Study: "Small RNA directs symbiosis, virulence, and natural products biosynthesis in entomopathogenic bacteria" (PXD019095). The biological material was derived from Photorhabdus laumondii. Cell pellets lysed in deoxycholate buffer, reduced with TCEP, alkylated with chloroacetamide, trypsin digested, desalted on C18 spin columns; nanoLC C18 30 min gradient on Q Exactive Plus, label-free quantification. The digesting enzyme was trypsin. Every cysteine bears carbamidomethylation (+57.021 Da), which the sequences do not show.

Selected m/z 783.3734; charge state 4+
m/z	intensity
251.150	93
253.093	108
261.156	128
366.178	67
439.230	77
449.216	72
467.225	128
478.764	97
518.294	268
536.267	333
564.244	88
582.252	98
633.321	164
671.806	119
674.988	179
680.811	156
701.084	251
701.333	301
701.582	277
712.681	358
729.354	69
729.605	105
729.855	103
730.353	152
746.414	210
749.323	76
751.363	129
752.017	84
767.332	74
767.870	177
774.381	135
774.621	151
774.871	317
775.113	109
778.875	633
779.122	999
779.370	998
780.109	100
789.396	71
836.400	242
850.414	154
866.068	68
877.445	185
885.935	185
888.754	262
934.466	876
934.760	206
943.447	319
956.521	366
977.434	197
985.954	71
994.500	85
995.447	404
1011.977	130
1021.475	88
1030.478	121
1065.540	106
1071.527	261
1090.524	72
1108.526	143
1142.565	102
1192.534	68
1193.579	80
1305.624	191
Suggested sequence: ESLHDGQLDLHDVHTQYAHGMLDLTER (99%)
Modifications: none; Formula: C133H204N40O46S; Theoretical neutral mass: 3129.4574 Da; Share of listed intensity explained: 80%; Backbone bonds with an ion: 18 of 26; Precursor neutral mass: 3129.464 Da
Peak labels:
779.122: precursor-NH3⁴⁺
779.370: precursor-NH3⁴⁺ iso1
934.466: y8
778.875: precursor-H2O⁴⁺
995.447: b9
712.681: y18³⁺
536.267: y9²⁺
943.447: y16²⁺
701.333: y24⁴⁺ iso1
701.582: y24⁴⁺ iso2
518.294: y4
888.754: y23³⁺
1071.527: y9
701.084: y24⁴⁺
836.400: y14²⁺
977.434: b9-H2O
1305.624: y11
877.445: y7
885.935: y15²⁺
674.988: y17³⁺
767.870: y13²⁺
633.321: y5
680.811: b12²⁺
850.414: y22³⁺
1108.526: b10
1011.977: y17²⁺
467.225: b4
1030.478: b18²⁺
671.806: b12-H2O²⁺
253.093: int HD
729.605: y25⁴⁺ iso1
729.855: y25⁴⁺ iso2
1142.565: y10
582.252: b5
251.150: int LH
1021.475: b18-H2O²⁺
564.244: b5-H2O
752.017: b20³⁺
439.230: y7²⁺
749.323: b7-H2O
767.332: b7
449.216: b4-H2O
1090.524: b10-H2O
985.954: b17-H2O²⁺
729.354: y25⁴⁺
366.178: int LHD